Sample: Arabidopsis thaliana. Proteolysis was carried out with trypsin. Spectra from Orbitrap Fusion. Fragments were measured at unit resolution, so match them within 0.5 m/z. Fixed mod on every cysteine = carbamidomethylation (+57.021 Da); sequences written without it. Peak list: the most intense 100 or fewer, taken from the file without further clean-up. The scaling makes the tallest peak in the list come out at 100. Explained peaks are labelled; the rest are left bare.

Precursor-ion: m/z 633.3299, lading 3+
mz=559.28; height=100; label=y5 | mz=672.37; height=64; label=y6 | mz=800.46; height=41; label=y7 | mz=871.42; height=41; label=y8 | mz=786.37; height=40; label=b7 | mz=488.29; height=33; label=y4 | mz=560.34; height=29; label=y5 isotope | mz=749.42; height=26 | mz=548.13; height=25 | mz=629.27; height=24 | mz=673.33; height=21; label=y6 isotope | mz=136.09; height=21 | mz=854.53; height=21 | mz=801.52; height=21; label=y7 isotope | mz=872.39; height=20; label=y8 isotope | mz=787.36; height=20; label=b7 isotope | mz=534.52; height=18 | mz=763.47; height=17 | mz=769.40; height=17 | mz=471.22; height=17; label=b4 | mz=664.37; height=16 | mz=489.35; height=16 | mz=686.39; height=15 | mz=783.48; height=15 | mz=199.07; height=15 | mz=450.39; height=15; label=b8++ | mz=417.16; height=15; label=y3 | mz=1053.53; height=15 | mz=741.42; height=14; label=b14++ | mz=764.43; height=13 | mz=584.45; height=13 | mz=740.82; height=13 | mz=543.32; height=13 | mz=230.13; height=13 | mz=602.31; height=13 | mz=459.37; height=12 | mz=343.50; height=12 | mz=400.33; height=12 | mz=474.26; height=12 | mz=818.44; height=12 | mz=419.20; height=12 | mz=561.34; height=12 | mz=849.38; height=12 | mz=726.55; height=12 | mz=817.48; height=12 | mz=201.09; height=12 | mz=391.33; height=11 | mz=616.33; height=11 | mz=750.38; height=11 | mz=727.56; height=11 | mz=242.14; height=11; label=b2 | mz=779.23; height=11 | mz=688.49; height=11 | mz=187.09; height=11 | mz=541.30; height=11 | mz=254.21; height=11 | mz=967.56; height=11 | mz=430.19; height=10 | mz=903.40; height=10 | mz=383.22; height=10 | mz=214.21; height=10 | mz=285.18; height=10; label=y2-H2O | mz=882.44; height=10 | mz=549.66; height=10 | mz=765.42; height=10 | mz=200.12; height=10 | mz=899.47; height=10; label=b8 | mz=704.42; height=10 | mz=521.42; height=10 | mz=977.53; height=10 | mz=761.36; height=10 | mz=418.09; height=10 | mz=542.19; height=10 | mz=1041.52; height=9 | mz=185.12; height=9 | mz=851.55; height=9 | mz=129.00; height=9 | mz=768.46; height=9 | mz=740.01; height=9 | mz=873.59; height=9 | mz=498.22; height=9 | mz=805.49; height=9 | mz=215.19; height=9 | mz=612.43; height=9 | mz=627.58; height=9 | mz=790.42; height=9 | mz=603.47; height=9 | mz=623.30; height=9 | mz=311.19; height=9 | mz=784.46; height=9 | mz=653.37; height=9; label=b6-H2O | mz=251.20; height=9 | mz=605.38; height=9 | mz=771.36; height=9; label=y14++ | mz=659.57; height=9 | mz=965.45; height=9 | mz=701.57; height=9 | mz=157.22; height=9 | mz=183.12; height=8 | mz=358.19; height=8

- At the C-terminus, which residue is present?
  The residue is arginine (R).

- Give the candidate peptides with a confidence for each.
  IQDNLSDLQAQIAANQR, 0.99

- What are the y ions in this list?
  y3, y4, y5, y6, y7, y8 and y14.

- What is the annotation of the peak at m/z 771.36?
  The ion at m/z 771.36 is y14++, corresponding to the last 14 residues (NLSDLQAQIAANQR), charge 2+.

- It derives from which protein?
  5-oxoprolinase 1 (OXP1, Q9FIZ7), residues 919 to 935; number of other genes with the same peptide: 4.

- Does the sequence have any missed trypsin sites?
  No site was missed.